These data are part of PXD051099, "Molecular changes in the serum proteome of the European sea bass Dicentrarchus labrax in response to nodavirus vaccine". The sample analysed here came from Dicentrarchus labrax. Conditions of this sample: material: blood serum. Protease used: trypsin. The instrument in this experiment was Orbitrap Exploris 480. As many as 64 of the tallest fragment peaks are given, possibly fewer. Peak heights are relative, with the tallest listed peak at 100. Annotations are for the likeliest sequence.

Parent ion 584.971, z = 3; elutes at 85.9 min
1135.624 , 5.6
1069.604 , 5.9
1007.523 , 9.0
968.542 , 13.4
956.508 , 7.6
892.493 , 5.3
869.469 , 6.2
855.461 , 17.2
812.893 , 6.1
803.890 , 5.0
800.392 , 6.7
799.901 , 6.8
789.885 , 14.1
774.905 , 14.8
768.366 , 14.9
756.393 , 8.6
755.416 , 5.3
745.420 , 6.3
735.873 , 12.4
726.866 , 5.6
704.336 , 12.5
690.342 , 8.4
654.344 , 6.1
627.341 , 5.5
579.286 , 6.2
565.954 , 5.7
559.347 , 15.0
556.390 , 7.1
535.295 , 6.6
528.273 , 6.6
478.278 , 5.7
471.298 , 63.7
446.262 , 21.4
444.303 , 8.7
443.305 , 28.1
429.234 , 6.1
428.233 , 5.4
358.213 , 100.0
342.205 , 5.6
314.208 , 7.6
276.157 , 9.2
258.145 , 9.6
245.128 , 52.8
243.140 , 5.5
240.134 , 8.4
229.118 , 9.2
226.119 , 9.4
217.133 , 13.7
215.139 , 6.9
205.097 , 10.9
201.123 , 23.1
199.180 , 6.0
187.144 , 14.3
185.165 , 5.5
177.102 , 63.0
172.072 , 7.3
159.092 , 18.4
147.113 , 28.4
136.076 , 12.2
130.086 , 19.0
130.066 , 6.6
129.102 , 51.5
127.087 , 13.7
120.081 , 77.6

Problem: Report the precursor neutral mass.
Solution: Subtract 1.00728 from the m/z and multiply the result by 3: 1751.891 Da.

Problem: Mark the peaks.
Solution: y1 (147.113), y2 (276.157), y4 (446.262), y5 (559.347), y6 (745.420), y7 (892.493), y8 (1007.523), y9 (1135.624), y13++ (774.905), b2 (205.097), b14++ (803.890), y1-H2O (129.102), y1-NH3 (130.086), y2-H2O (258.145), y2-NH3++ (130.066), y4-NH3 (429.234), a2 (177.102), precursor-NH3+++ (579.286), immonium F (120.081), immonium W (159.092)

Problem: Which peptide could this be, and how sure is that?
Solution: GFGNLEKDFWLGLEK [confident]

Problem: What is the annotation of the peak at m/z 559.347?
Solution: The signal at m/z 559.347 is annotated y5: the last 5 residues (LGLEK), charge 1+.

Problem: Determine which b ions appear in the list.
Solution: b2 and b14.